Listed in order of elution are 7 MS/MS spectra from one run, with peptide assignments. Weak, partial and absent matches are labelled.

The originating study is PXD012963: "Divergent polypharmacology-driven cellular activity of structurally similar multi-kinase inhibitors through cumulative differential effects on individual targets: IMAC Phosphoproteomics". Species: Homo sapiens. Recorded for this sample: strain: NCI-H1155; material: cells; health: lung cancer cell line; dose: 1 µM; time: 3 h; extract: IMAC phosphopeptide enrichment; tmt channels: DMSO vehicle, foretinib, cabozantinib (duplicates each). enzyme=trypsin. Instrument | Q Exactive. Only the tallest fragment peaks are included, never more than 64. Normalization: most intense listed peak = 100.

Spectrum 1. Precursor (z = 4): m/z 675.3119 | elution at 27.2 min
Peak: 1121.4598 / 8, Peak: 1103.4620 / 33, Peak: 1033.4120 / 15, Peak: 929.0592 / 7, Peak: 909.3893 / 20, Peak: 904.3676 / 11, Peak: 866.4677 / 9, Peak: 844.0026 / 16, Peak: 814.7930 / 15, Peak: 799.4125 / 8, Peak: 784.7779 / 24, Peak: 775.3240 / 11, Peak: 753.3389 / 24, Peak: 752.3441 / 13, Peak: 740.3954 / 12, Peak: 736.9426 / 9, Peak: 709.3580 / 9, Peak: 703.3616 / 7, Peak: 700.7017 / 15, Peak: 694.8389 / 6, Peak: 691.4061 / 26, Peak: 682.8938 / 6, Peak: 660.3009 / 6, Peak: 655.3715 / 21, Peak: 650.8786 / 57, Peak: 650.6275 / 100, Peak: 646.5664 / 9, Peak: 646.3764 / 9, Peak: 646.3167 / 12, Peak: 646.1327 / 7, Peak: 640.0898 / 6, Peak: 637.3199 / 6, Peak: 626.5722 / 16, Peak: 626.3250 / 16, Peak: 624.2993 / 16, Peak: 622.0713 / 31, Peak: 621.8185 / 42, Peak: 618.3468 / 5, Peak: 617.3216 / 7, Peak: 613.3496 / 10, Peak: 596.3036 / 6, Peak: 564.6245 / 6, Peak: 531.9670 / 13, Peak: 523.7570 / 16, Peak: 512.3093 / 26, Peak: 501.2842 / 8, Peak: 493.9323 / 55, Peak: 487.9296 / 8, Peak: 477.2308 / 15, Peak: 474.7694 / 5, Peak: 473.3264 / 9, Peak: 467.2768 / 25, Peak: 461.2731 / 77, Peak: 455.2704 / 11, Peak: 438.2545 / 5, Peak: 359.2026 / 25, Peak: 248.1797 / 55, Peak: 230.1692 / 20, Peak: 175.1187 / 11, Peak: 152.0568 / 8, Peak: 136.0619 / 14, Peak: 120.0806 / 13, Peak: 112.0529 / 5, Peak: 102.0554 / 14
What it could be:
1. [TMT6plex]-SC[Carbamidomethyl]FESS[Phospho]PDPELK[TMT6plex]SRT[Phospho]PSR (prob. 35%)
2. [TMT6plex]-SC[Carbamidomethyl]FESS[Phospho]PDPELK[TMT6plex]S[Phospho]RTPSR (prob. 25%)
3. [TMT6plex]-SC[Carbamidomethyl]FES[Phospho]SPDPELK[TMT6plex]SRT[Phospho]PSR (prob. 15%)
4. [TMT6plex]-SC[Carbamidomethyl]FES[Phospho]SPDPELK[TMT6plex]S[Phospho]RTPSR (prob. 10%)
The fragments leave the site open.
Assigned peaks for the first candidate:
Peak: 1121.4598 / 8 = unknown, Peak: 1103.4620 / 33 = unknown, Peak: 1033.4120 / 15 = unknown, Peak: 929.0592 / 7 = unknown, Peak: 909.3893 / 20 = b6-H3PO4, Peak: 904.3676 / 11 = unknown, Peak: 866.4677 / 9 = unknown, Peak: 844.0026 / 16 = unknown, Peak: 814.7930 / 15 = unknown, Peak: 799.4125 / 8 = unknown, Peak: 784.7779 / 24 = unknown, Peak: 775.3240 / 11 = unknown, Peak: 753.3389 / 24 = b4, Peak: 752.3441 / 13 = unknown, Peak: 740.3954 / 12 = y10 2+, Peak: 736.9426 / 9 = unknown, Peak: 709.3580 / 9 = unknown, Peak: 703.3616 / 7 = unknown, Peak: 700.7017 / 15 = unknown, Peak: 694.8389 / 6 = unknown, Peak: 691.4061 / 26 = y10-H3PO4 2+, Peak: 682.8938 / 6 = unknown, Peak: 660.3009 / 6 = unknown, Peak: 655.3715 / 21 = unknown, Peak: 650.8786 / 57 = unknown, Peak: 650.6275 / 100 = unknown, Peak: 646.5664 / 9 = unknown, Peak: 646.3764 / 9 = unknown, Peak: 646.3167 / 12 = unknown, Peak: 646.1327 / 7 = unknown, Peak: 640.0898 / 6 = unknown, Peak: 637.3199 / 6 = unknown, Peak: 626.5722 / 16 = unknown, Peak: 626.3250 / 16 = unknown, Peak: 624.2993 / 16 = b3, Peak: 622.0713 / 31 = unknown, Peak: 621.8185 / 42 = unknown, Peak: 618.3468 / 5 = y8-H2O 2+, Peak: 617.3216 / 7 = unknown, Peak: 613.3496 / 10 = unknown, Peak: 596.3036 / 6 = a3, Peak: 564.6245 / 6 = y12 3+, Peak: 531.9670 / 13 = unknown, Peak: 523.7570 / 16 = unknown, Peak: 512.3093 / 26 = unknown, Peak: 501.2842 / 8 = unknown, Peak: 493.9323 / 55 = y10 3+, Peak: 487.9296 / 8 = unknown, Peak: 477.2308 / 15 = b2, Peak: 474.7694 / 5 = unknown, Peak: 473.3264 / 9 = unknown, Peak: 467.2768 / 25 = unknown, Peak: 461.2731 / 77 = unknown, Peak: 455.2704 / 11 = unknown, Peak: 438.2545 / 5 = unknown, Peak: 359.2026 / 25 = y3, Peak: 248.1797 / 55 = unknown, Peak: 230.1692 / 20 = whole tag, Peak: 175.1187 / 11 = y1, Peak: 152.0568 / 8 = unknown, Peak: 136.0619 / 14 = unknown, Peak: 120.0806 / 13 = immonium F, Peak: 112.0529 / 5 = unknown, Peak: 102.0554 / 14 = immonium E

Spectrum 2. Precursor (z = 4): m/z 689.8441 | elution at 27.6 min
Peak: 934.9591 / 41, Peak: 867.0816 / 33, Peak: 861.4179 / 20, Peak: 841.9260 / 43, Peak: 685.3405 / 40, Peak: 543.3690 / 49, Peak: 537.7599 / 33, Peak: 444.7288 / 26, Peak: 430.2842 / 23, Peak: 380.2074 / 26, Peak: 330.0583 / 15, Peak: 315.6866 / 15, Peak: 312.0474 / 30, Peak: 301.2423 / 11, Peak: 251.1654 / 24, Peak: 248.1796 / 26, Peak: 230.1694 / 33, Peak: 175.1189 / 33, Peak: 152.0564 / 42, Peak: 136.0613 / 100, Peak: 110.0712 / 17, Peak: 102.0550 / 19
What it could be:
1. [TMT6plex]-SLLPEEDRNNVGEGEEEELGRR (prob. 90%)
Assigned peaks:
Peak: 934.9591 / 41 = b15 2+, Peak: 867.0816 / 33 = unknown, Peak: 861.4179 / 20 = b21 3+, Peak: 841.9260 / 43 = b13 2+, Peak: 685.3405 / 40 = parent-H2O 4+, Peak: 543.3690 / 49 = b3, Peak: 537.7599 / 33 = y9 2+, Peak: 444.7288 / 26 = y7 2+, Peak: 430.2842 / 23 = b2, Peak: 380.2074 / 26 = y6 2+, Peak: 330.0583 / 15 = unknown, Peak: 315.6866 / 15 = y5 2+, Peak: 312.0474 / 30 = unknown, Peak: 301.2423 / 11 = unknown, Peak: 251.1654 / 24 = y4 2+, Peak: 248.1796 / 26 = unknown, Peak: 230.1694 / 33 = whole tag, Peak: 175.1189 / 33 = y1, Peak: 152.0564 / 42 = unknown, Peak: 136.0613 / 100 = unknown, Peak: 110.0712 / 17 = unknown, Peak: 102.0550 / 19 = immonium E

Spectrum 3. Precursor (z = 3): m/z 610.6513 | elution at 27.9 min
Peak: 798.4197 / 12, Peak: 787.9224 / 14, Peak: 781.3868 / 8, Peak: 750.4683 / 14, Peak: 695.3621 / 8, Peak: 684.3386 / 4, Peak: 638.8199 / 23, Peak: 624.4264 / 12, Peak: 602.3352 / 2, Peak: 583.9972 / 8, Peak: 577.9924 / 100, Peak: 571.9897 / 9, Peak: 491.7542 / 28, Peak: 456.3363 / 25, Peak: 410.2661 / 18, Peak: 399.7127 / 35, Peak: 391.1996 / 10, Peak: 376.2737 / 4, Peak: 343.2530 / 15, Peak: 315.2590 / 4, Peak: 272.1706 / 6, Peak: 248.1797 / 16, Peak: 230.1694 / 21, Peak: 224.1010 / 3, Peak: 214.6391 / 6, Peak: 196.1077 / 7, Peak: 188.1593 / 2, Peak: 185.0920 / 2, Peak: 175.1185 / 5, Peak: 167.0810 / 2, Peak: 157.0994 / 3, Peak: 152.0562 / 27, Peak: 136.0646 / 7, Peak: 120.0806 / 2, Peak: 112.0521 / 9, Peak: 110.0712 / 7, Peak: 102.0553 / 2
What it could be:
1. [TMT6plex]-LLPAGS[Phospho]PSPGSERPR (prob. 95%)
Assigned peaks:
Peak: 798.4197 / 12 = y7, Peak: 787.9224 / 14 = unknown, Peak: 781.3868 / 8 = y7-NH3, Peak: 750.4683 / 14 = b6-H3PO4, Peak: 695.3621 / 8 = y14-H3PO4 2+, Peak: 684.3386 / 4 = y6-NH3, Peak: 638.8199 / 23 = y13-H3PO4 2+, Peak: 624.4264 / 12 = b4, Peak: 602.3352 / 2 = unknown, Peak: 583.9972 / 8 = unknown, Peak: 577.9924 / 100 = parent-H3PO4 3+, Peak: 571.9897 / 9 = unknown, Peak: 491.7542 / 28 = y9 2+, Peak: 456.3363 / 25 = b2, Peak: 410.2661 / 18 = unknown, Peak: 399.7127 / 35 = y7 2+, Peak: 391.1996 / 10 = y7-NH3 2+, Peak: 376.2737 / 4 = unknown, Peak: 343.2530 / 15 = b1, Peak: 315.2590 / 4 = a1, Peak: 272.1706 / 6 = y2, Peak: 248.1797 / 16 = unknown, Peak: 230.1694 / 21 = whole tag, Peak: 224.1010 / 3 = unknown, Peak: 214.6391 / 6 = y3 2+, Peak: 196.1077 / 7 = unknown, Peak: 188.1593 / 2 = unknown, Peak: 185.0920 / 2 = internal PS, Peak: 175.1185 / 5 = y1, Peak: 167.0810 / 2 = internal PS-H2O, Peak: 157.0994 / 3 = unknown, Peak: 152.0562 / 27 = unknown, Peak: 136.0646 / 7 = unknown, Peak: 120.0806 / 2 = unknown, Peak: 112.0521 / 9 = unknown, Peak: 110.0712 / 7 = unknown, Peak: 102.0553 / 2 = immonium E

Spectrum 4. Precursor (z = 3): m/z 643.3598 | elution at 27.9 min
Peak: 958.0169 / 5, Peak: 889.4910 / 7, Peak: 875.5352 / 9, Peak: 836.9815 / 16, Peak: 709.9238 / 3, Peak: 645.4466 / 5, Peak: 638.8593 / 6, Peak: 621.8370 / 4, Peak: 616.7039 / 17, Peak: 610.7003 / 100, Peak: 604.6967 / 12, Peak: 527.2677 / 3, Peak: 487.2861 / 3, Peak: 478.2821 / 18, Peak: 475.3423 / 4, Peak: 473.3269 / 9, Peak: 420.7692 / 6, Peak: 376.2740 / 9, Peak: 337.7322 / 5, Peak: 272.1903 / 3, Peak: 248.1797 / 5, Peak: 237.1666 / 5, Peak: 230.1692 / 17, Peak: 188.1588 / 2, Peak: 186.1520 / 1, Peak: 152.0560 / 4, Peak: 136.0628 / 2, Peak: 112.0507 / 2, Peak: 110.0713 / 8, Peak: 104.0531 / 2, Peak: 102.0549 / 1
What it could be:
1. [TMT6plex]-K[TMT6plex]SPS[Phospho]DTEGLVK[TMT6plex] (prob. 80%)
2. [TMT6plex]-K[TMT6plex]S[Phospho]PSDTEGLVK[TMT6plex] (prob. 15%)
The fragments leave the site open.
Assigned peaks for the first candidate:
Peak: 958.0169 / 5 = unknown, Peak: 889.4910 / 7 = unknown, Peak: 875.5352 / 9 = y6, Peak: 836.9815 / 16 = unknown, Peak: 709.9238 / 3 = unknown, Peak: 645.4466 / 5 = y4, Peak: 638.8593 / 6 = unknown, Peak: 621.8370 / 4 = b8-H3PO4 2+, Peak: 616.7039 / 17 = unknown, Peak: 610.7003 / 100 = parent-H3PO4 3+, Peak: 604.6967 / 12 = unknown, Peak: 527.2677 / 3 = b5 2+, Peak: 487.2861 / 3 = unknown, Peak: 478.2821 / 18 = b5-H3PO4 2+, Peak: 475.3423 / 4 = y2, Peak: 473.3269 / 9 = unknown, Peak: 420.7692 / 6 = b4-H3PO4 2+, Peak: 376.2740 / 9 = y1, Peak: 337.7322 / 5 = b2 2+, Peak: 272.1903 / 3 = unknown, Peak: 248.1797 / 5 = unknown, Peak: 237.1666 / 5 = unknown, Peak: 230.1692 / 17 = whole tag, Peak: 188.1588 / 2 = unknown, Peak: 186.1520 / 1 = unknown, Peak: 152.0560 / 4 = unknown, Peak: 136.0628 / 2 = unknown, Peak: 112.0507 / 2 = unknown, Peak: 110.0713 / 8 = unknown, Peak: 104.0531 / 2 = unknown, Peak: 102.0549 / 1 = immonium E

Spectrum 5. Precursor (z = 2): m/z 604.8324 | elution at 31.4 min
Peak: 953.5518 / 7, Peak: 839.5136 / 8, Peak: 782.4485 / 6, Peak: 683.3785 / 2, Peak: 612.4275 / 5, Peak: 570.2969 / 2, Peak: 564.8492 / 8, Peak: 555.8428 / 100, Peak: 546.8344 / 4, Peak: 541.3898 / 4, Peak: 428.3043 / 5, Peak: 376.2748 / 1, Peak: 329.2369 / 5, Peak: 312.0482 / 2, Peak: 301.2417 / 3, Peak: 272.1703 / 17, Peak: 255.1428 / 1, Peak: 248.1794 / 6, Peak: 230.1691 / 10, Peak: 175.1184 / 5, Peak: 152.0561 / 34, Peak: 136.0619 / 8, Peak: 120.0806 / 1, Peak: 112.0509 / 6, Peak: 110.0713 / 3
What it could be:
1. [TMT6plex]-VVLASAS[Phospho]PR (prob. 90%)
2. [TMT6plex]-VVLAS[Phospho]ASPR (prob. 10%)
The fragments leave the site open.
Assigned peaks for the first candidate:
Peak: 953.5518 / 7 = unknown, Peak: 839.5136 / 8 = b7-H3PO4, Peak: 782.4485 / 6 = y8-H3PO4, Peak: 683.3785 / 2 = y7-H3PO4, Peak: 612.4275 / 5 = b4, Peak: 570.2969 / 2 = y6-H3PO4, Peak: 564.8492 / 8 = unknown, Peak: 555.8428 / 100 = parent-H3PO4 2+, Peak: 546.8344 / 4 = unknown, Peak: 541.3898 / 4 = b3, Peak: 428.3043 / 5 = b2, Peak: 376.2748 / 1 = unknown, Peak: 329.2369 / 5 = b1, Peak: 312.0482 / 2 = unknown, Peak: 301.2417 / 3 = a1, Peak: 272.1703 / 17 = y2, Peak: 255.1428 / 1 = y2-NH3, Peak: 248.1794 / 6 = unknown, Peak: 230.1691 / 10 = whole tag, Peak: 175.1184 / 5 = y1, Peak: 152.0561 / 34 = unknown, Peak: 136.0619 / 8 = unknown, Peak: 120.0806 / 1 = unknown, Peak: 112.0509 / 6 = unknown, Peak: 110.0713 / 3 = unknown

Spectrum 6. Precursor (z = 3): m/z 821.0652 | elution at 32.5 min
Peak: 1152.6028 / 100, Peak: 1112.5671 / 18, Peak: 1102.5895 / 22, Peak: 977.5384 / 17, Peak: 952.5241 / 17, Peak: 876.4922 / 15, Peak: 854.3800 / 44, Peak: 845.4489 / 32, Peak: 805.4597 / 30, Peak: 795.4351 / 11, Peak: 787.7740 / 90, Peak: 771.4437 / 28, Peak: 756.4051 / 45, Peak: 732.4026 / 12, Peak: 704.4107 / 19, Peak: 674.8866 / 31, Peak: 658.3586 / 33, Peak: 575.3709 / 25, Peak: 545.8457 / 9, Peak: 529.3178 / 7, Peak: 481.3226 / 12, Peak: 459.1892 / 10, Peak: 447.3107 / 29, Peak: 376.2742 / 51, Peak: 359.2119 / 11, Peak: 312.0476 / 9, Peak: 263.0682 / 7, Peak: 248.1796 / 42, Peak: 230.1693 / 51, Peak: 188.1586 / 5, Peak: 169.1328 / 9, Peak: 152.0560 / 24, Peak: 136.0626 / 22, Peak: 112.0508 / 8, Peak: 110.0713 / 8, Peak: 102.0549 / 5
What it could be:
1. [TMT6plex]-SLS[Phospho]EQPVM[Oxidation]DTATATEQAK[TMT6plex] (prob. 75%)
2. [TMT6plex]-S[Phospho]LSEQPVM[Oxidation]DTATATEQAK[TMT6plex] (prob. 20%)
The fragments leave the site open.
Assigned peaks for the first candidate:
Peak: 1152.6028 / 100 = unknown, Peak: 1112.5671 / 18 = unknown, Peak: 1102.5895 / 22 = unknown, Peak: 977.5384 / 17 = y7, Peak: 952.5241 / 17 = b7-H3PO4, Peak: 876.4922 / 15 = y6, Peak: 854.3800 / 44 = b5, Peak: 845.4489 / 32 = unknown, Peak: 805.4597 / 30 = y5, Peak: 795.4351 / 11 = unknown, Peak: 787.7740 / 90 = unknown, Peak: 771.4437 / 28 = unknown, Peak: 756.4051 / 45 = b5-H3PO4, Peak: 732.4026 / 12 = unknown, Peak: 704.4107 / 19 = y4, Peak: 674.8866 / 31 = unknown, Peak: 658.3586 / 33 = unknown, Peak: 575.3709 / 25 = y3, Peak: 545.8457 / 9 = unknown, Peak: 529.3178 / 7 = unknown, Peak: 481.3226 / 12 = unknown, Peak: 459.1892 / 10 = internal PVM[Oxidation]D, Peak: 447.3107 / 29 = y2, Peak: 376.2742 / 51 = y1, Peak: 359.2119 / 11 = unknown, Peak: 312.0476 / 9 = unknown, Peak: 263.0682 / 7 = unknown, Peak: 248.1796 / 42 = unknown, Peak: 230.1693 / 51 = whole tag, Peak: 188.1586 / 5 = unknown, Peak: 169.1328 / 9 = unknown, Peak: 152.0560 / 24 = unknown, Peak: 136.0626 / 22 = unknown, Peak: 112.0508 / 8 = unknown, Peak: 110.0713 / 8 = unknown, Peak: 102.0549 / 5 = immonium E

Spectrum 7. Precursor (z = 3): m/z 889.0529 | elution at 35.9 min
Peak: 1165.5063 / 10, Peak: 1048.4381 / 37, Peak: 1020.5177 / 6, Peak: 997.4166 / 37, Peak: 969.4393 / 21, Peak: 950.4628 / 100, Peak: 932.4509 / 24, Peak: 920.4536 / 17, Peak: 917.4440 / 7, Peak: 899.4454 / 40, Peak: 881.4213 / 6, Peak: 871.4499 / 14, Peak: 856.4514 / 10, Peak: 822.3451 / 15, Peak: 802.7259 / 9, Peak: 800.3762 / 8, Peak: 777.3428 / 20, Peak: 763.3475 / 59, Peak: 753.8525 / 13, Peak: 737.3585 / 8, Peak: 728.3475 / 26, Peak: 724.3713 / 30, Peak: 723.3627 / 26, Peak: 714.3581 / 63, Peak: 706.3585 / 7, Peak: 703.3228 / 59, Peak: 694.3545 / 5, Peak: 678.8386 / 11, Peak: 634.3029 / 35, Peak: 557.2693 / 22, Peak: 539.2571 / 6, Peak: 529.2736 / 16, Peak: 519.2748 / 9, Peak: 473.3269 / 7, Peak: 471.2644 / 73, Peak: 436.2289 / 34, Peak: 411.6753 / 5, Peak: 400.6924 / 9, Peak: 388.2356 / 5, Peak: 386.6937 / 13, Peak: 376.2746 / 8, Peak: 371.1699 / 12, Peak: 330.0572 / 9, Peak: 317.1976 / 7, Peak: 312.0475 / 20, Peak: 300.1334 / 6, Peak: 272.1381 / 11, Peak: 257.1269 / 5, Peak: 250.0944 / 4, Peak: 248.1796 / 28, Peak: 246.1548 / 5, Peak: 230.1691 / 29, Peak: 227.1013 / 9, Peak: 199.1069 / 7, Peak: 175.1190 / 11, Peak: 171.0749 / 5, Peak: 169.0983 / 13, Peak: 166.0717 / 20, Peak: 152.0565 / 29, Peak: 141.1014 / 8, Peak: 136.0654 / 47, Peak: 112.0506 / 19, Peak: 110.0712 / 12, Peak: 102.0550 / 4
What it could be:
1. [TMT6plex]-SAMDS[Phospho]PVPASM[Oxidation]FAPEPSS[Phospho]PGAAR (prob. 85%)
2. [TMT6plex]-SAMDS[Phospho]PVPASM[Oxidation]FAPEPS[Phospho]SPGAAR (prob. 15%)
The fragments leave the site open.
Assigned peaks for the first candidate:
Peak: 1165.5063 / 10 = b9, Peak: 1048.4381 / 37 = y10, Peak: 1020.5177 / 6 = unknown, Peak: 997.4166 / 37 = b7, Peak: 969.4393 / 21 = unknown, Peak: 950.4628 / 100 = y10-H3PO4, Peak: 932.4509 / 24 = unknown, Peak: 920.4536 / 17 = unknown, Peak: 917.4440 / 7 = unknown, Peak: 899.4454 / 40 = b7-H3PO4, Peak: 881.4213 / 6 = unknown, Peak: 871.4499 / 14 = unknown, Peak: 856.4514 / 10 = unknown, Peak: 822.3451 / 15 = y8, Peak: 802.7259 / 9 = unknown, Peak: 800.3762 / 8 = b6-H3PO4, Peak: 777.3428 / 20 = unknown, Peak: 763.3475 / 59 = unknown, Peak: 753.8525 / 13 = unknown, Peak: 737.3585 / 8 = unknown, Peak: 728.3475 / 26 = unknown, Peak: 724.3713 / 30 = y8-H3PO4, Peak: 723.3627 / 26 = unknown, Peak: 714.3581 / 63 = unknown, Peak: 706.3585 / 7 = unknown, Peak: 703.3228 / 59 = b5-H3PO4, Peak: 694.3545 / 5 = unknown, Peak: 678.8386 / 11 = unknown, Peak: 634.3029 / 35 = b4, Peak: 557.2693 / 22 = unknown, Peak: 539.2571 / 6 = unknown, Peak: 529.2736 / 16 = unknown, Peak: 519.2748 / 9 = b3, Peak: 473.3269 / 7 = unknown, Peak: 471.2644 / 73 = y5, Peak: 436.2289 / 34 = unknown, Peak: 411.6753 / 5 = y8 2+, Peak: 400.6924 / 9 = unknown, Peak: 388.2356 / 5 = b2, Peak: 386.6937 / 13 = unknown, Peak: 376.2746 / 8 = unknown, Peak: 371.1699 / 12 = unknown, Peak: 330.0572 / 9 = unknown, Peak: 317.1976 / 7 = b1, Peak: 312.0475 / 20 = unknown, Peak: 300.1334 / 6 = unknown, Peak: 272.1381 / 11 = unknown, Peak: 257.1269 / 5 = unknown, Peak: 250.0944 / 4 = unknown, Peak: 248.1796 / 28 = unknown, Peak: 246.1548 / 5 = y2, Peak: 230.1691 / 29 = whole tag, Peak: 227.1013 / 9 = unknown, Peak: 199.1069 / 7 = unknown, Peak: 175.1190 / 11 = y1, Peak: 171.0749 / 5 = unknown, Peak: 169.0983 / 13 = unknown, Peak: 166.0717 / 20 = unknown, Peak: 152.0565 / 29 = unknown, Peak: 141.1014 / 8 = unknown, Peak: 136.0654 / 47 = unknown, Peak: 112.0506 / 19 = unknown, Peak: 110.0712 / 12 = unknown, Peak: 102.0550 / 4 = immonium E